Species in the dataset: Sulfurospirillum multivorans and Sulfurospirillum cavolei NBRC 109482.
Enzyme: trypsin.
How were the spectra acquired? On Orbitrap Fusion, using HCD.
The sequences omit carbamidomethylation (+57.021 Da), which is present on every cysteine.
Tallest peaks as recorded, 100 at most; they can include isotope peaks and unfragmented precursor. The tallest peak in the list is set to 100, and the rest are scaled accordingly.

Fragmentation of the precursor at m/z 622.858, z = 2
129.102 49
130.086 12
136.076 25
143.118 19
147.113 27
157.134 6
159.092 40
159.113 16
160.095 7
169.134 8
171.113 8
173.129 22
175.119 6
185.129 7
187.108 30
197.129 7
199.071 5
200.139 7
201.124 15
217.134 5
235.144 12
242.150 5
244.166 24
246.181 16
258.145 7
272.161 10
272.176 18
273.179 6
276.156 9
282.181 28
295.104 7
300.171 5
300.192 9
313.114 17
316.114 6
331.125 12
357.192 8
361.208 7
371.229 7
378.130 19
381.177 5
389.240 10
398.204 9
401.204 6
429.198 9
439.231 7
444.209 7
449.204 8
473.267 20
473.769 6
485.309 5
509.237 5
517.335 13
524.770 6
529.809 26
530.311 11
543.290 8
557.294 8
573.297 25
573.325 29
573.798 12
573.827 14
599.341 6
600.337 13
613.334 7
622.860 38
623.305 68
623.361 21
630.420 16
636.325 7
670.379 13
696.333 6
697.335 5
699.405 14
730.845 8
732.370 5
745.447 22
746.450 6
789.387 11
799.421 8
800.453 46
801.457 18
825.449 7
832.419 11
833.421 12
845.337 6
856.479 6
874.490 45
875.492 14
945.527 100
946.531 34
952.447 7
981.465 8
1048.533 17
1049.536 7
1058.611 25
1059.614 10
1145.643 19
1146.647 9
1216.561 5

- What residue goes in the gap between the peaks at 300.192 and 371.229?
  The two peaks differ by 71.037; this matches alanine (A), residue mass 71.037.

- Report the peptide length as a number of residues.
  Peptide length = 11 residues.

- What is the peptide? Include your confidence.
  VSIAEDIKIEK
Assignment confidence: confident

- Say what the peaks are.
  129.102 is y1-H2O+, 130.086 is y1-NH3+, 147.113 is y1+, 159.113 is a2+, 187.108 is b2+, 258.145 is y2-H2O+, 272.161 is internal SIA, 276.156 is y2+, 282.181 is b3-H2O+, 300.192 is b3+, 316.114 is internal AED, 371.229 is b4+, 389.240 is y3+, 401.204 is internal SIAE, 429.198 is internal IAED, 473.267 is y8++, 473.769 is y8++ iso1, 517.335 is y4+, 529.809 is y9++, 530.311 is y9++ iso1, 573.325 is y10++, 573.827 is y10++ iso1, 622.860 is precursor++, 623.361 is precursor++ iso1, 630.420 is y5+, 745.447 is y6+, 746.450 is y6+ iso1, 856.479 is b8+, 874.490 is y7+, 875.492 is y7+ iso1, 945.527 is y8+, 946.531 is y8+ iso1, 1058.611 is y9+, 1059.614 is y9+ iso1, 1145.643 is y10+, 1146.647 is y10+ iso1

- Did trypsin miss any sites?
  1 missed, following K8.

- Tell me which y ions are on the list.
  y1, y2, y3, y4, y5, y6, y7, y8, y9 and y10.

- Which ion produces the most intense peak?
  m/z 945.527: y8+, the last 8 residues (AEDIKIEK), charge 1+.